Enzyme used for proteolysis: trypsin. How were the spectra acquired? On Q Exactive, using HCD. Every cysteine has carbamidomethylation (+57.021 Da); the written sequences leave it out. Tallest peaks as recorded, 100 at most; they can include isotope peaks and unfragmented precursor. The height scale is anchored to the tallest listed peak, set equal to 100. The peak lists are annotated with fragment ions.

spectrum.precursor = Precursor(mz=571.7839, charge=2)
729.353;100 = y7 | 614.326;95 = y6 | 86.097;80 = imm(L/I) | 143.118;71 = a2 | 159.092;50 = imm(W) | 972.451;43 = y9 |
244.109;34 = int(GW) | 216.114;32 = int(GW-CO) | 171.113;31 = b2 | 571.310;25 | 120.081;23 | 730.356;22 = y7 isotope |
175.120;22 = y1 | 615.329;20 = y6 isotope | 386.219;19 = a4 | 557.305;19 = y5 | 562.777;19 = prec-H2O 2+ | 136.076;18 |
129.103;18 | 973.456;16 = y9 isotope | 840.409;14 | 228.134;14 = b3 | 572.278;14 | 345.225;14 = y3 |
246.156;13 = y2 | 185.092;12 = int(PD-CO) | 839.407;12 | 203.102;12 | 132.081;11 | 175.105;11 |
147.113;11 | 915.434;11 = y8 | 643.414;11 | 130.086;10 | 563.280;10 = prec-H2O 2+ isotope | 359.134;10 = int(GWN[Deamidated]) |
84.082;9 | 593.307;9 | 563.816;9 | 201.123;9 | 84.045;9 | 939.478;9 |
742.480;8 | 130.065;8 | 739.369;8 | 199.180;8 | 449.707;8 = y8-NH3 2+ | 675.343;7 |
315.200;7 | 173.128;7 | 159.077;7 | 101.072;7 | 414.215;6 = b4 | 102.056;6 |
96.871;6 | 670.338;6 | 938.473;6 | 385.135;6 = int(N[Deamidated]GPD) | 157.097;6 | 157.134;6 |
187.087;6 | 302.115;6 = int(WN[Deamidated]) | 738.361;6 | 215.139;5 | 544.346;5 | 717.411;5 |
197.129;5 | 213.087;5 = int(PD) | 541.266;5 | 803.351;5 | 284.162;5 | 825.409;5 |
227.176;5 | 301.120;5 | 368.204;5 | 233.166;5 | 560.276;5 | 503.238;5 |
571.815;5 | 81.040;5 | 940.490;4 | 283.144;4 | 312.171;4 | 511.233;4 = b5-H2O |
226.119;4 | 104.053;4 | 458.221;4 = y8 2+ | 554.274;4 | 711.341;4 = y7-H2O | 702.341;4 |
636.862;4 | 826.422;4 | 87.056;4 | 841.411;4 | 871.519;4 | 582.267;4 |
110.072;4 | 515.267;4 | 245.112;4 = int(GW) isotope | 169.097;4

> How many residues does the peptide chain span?
11 residues.

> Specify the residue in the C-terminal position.
R (arginine).

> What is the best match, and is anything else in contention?
GLGWN[Deamidated]GPDVAR [0.99]

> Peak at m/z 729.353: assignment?
The ion at m/z 729.353 is y7, corresponding to the last 7 residues (NGPDVAR), charge 1+.

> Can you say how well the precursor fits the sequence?
Since the calculated m/z is 571.7831, the error works out to +1.4 ppm.

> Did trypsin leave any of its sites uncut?
None.

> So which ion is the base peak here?
Peak at m/z 729.353, assigned y7: the last 7 residues (NGPDVAR), charge 1+.